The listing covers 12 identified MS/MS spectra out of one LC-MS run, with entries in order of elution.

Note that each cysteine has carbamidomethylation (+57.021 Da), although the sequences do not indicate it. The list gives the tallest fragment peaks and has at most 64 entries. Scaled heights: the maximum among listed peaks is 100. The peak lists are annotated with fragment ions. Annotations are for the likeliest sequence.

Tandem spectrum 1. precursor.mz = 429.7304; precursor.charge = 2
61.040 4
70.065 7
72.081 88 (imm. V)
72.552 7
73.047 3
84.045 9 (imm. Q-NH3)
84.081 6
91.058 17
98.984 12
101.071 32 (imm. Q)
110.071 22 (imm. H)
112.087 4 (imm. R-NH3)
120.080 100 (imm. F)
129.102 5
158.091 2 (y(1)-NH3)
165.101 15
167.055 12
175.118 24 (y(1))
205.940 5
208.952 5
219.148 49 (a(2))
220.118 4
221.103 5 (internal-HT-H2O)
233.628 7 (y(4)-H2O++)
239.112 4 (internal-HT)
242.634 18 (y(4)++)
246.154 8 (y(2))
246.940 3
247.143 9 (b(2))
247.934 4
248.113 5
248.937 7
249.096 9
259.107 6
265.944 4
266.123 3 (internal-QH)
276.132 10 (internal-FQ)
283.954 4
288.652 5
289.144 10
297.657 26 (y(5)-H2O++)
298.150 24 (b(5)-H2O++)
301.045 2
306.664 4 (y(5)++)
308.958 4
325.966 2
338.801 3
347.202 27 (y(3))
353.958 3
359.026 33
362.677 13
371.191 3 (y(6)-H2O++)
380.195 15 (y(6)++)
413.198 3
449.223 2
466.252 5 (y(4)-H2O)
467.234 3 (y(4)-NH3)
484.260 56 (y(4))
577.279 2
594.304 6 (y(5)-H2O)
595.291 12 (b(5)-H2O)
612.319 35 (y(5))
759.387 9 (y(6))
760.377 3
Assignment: VFQHTAR [99%]
Theoretical neutral mass: 857.4508 Da
Order not shown by the fragments: none

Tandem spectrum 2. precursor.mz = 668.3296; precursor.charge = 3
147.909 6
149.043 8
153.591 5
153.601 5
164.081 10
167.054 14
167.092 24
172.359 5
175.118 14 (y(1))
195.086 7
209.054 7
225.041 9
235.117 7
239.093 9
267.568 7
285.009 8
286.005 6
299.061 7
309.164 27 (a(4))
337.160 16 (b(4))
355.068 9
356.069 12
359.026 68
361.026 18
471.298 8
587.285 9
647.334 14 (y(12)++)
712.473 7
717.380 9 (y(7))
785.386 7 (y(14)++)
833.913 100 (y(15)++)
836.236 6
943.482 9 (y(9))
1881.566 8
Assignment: AAGHPFEGRHPETGEVGVR [90%]
Theoretical neutral mass: 2001.9769 Da
Order not shown by the fragments: A1-H4, F6-E7, G8-H10, P11-E12, T13-V18

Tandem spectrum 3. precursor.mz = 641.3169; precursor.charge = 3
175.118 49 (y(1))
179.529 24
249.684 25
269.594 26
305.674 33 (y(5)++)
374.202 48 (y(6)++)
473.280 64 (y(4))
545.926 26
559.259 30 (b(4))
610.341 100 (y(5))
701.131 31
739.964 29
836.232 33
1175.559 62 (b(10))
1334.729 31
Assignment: LCERPVASFDHHQAVR [90%]
Theoretical neutral mass: 1920.9377 Da
Order not shown by the fragments: L1-R4, P5-D10, Q13-V15

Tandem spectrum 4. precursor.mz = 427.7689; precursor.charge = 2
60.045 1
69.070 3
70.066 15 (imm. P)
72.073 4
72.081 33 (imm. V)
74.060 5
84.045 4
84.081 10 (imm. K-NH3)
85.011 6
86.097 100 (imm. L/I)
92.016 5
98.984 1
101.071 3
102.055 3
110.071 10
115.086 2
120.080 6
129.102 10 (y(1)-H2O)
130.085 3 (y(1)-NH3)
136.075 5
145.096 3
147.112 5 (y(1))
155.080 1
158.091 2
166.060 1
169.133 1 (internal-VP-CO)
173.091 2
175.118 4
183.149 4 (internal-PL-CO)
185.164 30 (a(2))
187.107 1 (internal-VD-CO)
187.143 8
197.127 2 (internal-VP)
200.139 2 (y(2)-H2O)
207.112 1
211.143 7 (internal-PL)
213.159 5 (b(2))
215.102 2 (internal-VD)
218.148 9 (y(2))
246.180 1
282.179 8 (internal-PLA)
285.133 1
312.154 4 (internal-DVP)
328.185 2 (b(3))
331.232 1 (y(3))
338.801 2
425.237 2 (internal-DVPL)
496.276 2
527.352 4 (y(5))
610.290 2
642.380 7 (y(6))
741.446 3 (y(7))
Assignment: IVDVPLAK [99%]
Theoretical neutral mass: 853.5273 Da
Order not shown by the fragments: V4-P5

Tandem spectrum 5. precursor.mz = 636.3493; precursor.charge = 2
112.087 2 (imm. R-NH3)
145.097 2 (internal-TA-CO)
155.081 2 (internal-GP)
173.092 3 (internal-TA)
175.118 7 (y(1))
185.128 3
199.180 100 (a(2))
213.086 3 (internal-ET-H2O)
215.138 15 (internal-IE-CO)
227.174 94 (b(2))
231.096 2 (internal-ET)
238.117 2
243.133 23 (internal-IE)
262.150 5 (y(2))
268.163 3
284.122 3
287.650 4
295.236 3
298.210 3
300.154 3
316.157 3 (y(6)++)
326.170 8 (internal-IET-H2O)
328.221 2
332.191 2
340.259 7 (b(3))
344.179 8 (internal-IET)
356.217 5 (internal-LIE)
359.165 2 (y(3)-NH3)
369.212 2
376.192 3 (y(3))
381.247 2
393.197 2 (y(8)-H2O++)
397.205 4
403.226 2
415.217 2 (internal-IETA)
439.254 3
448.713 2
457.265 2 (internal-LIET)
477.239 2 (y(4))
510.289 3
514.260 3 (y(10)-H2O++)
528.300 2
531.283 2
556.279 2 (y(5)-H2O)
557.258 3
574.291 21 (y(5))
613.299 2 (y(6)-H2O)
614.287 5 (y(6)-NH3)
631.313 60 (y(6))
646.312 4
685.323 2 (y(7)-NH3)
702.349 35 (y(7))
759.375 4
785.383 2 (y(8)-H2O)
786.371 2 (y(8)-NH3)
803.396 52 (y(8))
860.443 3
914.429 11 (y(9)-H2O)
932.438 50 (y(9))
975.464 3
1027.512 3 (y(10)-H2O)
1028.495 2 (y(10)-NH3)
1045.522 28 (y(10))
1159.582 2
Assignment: LLIETAGPTNSR [99%]
Theoretical neutral mass: 1270.6881 Da
Order not shown by the fragments: none
Likely also present: ILADTLDQANAK/2 at m/z 636.84, with 298.210 (b(3)), 332.191 (y(3)), 403.226 (y(4)), 531.283 (y(5)), 646.312 (y(6)), 860.443 (y(8)), 975.464 (y(9)), 1159.582 (y(11))

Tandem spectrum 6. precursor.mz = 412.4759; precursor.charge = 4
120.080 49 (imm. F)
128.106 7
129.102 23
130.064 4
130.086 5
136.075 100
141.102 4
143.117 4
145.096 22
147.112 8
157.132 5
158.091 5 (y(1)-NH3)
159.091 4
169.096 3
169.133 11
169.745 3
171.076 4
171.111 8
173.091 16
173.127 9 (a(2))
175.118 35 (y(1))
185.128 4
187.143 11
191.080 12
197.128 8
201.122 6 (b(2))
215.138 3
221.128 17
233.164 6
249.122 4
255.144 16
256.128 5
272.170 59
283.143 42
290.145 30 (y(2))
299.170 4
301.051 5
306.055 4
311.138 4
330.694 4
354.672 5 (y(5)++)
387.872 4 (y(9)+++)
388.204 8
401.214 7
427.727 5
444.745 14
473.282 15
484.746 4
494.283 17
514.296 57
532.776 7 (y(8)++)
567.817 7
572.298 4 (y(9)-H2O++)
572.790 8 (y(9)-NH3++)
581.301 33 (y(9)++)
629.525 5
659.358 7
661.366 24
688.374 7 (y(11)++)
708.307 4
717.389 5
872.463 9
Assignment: VTATLPVKEFRDDR [99%]
Theoretical neutral mass: 1645.8788 Da
Order not shown by the fragments: V1-T2, T4-L5, V7-E9, F10-D12

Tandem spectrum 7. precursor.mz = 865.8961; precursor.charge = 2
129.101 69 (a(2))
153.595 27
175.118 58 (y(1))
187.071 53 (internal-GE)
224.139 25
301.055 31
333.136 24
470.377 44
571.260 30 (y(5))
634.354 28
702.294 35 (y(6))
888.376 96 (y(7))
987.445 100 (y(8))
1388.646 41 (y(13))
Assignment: GVGEGGSTVVWMSHGDR [90%]
Theoretical neutral mass: 1729.7842 Da
Order not shown by the fragments: G1-E4, G5-V9, S13-D16

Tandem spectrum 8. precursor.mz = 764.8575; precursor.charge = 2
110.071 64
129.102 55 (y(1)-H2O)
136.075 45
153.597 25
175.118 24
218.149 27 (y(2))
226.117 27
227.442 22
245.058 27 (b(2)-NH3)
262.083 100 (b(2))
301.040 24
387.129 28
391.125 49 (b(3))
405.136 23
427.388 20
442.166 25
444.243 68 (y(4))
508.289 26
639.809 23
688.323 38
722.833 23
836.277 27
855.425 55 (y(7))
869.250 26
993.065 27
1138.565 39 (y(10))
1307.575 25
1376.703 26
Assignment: M(ox)NEPVSPQWPEAK [90%]
Theoretical neutral mass: 1527.7028 Da
Order not shown by the fragments: M1-N2, P4-S6, P7-W9, P10-E11, A12-K13

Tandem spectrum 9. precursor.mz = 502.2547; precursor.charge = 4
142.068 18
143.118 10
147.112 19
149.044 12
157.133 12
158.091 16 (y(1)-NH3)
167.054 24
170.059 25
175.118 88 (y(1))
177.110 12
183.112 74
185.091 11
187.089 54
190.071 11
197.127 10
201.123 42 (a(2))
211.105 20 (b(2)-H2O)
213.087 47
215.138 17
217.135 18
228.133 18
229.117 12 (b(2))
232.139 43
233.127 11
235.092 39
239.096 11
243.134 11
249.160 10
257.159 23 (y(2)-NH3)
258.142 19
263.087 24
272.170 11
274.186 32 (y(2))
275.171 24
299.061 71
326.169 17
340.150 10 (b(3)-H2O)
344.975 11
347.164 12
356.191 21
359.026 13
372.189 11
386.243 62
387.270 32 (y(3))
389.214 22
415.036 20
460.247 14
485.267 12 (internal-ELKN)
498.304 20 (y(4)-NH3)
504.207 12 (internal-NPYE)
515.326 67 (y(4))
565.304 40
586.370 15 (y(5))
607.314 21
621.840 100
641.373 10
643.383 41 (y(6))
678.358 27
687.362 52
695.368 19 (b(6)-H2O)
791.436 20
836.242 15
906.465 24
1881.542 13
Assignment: EVELKNPYENM(ox)GAQLVR [90%]
Theoretical neutral mass: 2004.9939 Da
Order not shown by the fragments: E1-V2, E3-M11

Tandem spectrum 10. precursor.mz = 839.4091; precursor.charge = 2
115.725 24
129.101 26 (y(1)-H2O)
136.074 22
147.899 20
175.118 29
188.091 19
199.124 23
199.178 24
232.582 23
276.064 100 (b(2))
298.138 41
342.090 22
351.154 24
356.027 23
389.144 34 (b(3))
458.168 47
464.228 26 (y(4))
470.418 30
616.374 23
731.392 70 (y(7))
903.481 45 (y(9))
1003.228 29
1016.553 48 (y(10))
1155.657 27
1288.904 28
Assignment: DCLCIIATGPLTSEK [90%]
Theoretical neutral mass: 1676.8113 Da
Order not shown by the fragments: D1-C2, C4-I5, A7-T8, G9-L11, T12-K15

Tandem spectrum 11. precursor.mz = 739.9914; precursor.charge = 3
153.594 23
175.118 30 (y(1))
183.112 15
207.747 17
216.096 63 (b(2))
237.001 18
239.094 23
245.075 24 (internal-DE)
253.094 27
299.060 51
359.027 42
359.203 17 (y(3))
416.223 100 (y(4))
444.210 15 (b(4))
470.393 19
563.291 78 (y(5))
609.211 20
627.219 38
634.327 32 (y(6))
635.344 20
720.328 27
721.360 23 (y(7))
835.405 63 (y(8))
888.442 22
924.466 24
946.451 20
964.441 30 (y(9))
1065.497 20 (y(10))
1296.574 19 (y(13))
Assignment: TNLDEFAMGSSTENSAFGPSR [99%]
Theoretical neutral mass: 2216.9644 Da
Order not shown by the fragments: T1-N2, L3-D4, E5-M8, G9-S11, P19-S20

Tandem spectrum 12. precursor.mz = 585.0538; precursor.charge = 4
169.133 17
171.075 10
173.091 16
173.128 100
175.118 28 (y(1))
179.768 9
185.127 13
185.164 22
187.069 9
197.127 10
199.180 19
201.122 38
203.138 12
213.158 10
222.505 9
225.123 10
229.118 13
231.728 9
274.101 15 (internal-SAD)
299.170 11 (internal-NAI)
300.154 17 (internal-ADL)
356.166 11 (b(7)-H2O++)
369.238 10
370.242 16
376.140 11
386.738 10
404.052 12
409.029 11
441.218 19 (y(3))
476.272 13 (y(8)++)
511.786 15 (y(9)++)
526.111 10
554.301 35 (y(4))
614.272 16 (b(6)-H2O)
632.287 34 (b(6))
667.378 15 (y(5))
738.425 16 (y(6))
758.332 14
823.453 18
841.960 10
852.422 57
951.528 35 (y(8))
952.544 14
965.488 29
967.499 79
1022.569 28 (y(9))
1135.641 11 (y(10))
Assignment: TKADESPVTSADLAVNAILHER [90%]
Theoretical neutral mass: 2336.1972 Da
Order not shown by the fragments: T1-S6, P7-D12, V15-N16, H20-E21

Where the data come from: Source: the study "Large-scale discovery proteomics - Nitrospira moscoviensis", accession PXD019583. Sample: Nitrospira moscoviensis. Sample details: run type: fraction series; strain: M-1; genome: NZ_CP011801.1; material: cells; medium: NOB mineral salts medium with nitrite; setting: membrane bioreactor, steady state; extract: soluble protein fraction, high pH reversed-phase fractionated; fraction: high pH fraction 4. Protein cleavage by trypsin. Instrument: Q Exactive.